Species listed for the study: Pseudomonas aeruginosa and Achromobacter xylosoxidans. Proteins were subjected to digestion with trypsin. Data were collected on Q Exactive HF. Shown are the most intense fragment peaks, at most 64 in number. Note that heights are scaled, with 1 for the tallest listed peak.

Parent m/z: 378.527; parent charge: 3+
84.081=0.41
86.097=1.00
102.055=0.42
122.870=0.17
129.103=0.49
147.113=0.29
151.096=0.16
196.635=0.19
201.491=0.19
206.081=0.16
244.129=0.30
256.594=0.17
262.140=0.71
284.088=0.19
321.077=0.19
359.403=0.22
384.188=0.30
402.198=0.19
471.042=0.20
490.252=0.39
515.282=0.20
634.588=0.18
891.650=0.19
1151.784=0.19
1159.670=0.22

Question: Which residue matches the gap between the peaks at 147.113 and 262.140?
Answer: For a gap of 115.027, the match is aspartate (D), with residue mass 115.027.

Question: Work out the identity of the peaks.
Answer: {"imm L/I": 86.097, "y2+": 262.140, "y1-H2O+": 129.103, "imm E": 102.055, "imm K-NH3": 84.081, "y4+": 490.252, "b2+": 244.129, "b4-H2O+": 384.188, "y1+": 147.113, "b5+": 515.282, "b4+": 402.198}

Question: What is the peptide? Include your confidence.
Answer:
1. KDGTLEIDDK (high, 99%)